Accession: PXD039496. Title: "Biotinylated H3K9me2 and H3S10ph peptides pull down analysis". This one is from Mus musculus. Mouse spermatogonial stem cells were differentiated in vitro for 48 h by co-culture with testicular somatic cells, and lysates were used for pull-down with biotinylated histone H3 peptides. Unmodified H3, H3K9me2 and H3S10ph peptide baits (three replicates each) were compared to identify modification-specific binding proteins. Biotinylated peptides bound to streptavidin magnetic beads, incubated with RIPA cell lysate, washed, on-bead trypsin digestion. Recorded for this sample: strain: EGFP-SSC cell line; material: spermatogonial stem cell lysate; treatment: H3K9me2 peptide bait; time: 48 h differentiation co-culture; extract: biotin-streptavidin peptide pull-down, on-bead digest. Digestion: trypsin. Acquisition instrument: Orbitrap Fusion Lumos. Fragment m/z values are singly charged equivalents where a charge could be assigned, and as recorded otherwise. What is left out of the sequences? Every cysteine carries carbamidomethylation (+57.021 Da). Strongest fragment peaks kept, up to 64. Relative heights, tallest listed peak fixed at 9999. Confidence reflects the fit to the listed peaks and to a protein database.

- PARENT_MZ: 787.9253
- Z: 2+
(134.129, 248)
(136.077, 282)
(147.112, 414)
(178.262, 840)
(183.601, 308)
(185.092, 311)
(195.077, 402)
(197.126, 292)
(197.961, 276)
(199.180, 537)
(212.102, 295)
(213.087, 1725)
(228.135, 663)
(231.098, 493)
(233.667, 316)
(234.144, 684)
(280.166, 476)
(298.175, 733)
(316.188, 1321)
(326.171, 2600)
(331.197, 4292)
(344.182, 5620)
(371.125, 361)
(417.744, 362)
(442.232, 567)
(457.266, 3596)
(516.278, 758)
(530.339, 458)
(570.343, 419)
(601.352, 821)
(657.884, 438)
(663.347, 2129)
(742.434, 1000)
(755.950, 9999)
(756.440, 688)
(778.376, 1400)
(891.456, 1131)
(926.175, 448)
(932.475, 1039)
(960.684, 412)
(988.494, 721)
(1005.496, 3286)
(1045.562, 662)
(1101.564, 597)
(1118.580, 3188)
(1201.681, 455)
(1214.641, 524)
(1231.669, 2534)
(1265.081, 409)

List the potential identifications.
[Acetyl]-STILLNLDFGQPSK
Match confidence: 99%

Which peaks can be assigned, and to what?
147.112 (y1), 234.144 (y2), 331.197 (y3), 516.278 (y5), 663.347 (y6), 778.376 (y7), 891.456 (y8), 1005.496 (y9), 1118.580 (y10), 1231.669 (y11), 231.098 (b2), 344.182 (b3), 457.266 (b4), 570.343 (b5), 442.232 (y4-NH3), 1101.564 (y10-NH3), 1214.641 (y11-NH3), 213.087 (b2-H2O), 326.171 (b3-H2O), 316.188 (a3), 185.092 (internal PS), 228.135 (internal LN)

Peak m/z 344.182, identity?
Peak at m/z 344.182, assigned b3: the first 3 residues (STI), charge 1+.

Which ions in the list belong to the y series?
y1, y2, y3, y5, y6, y7, y8, y9, y10 and y11.

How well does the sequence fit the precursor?
Referenced to the computed m/z of 787.9249, the error is +0.6 ppm.

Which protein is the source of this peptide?
Interferon-stimulated 20 kDa exonuclease-like 2 (Isg20l2, Q3U1G5), residues 2 to 15.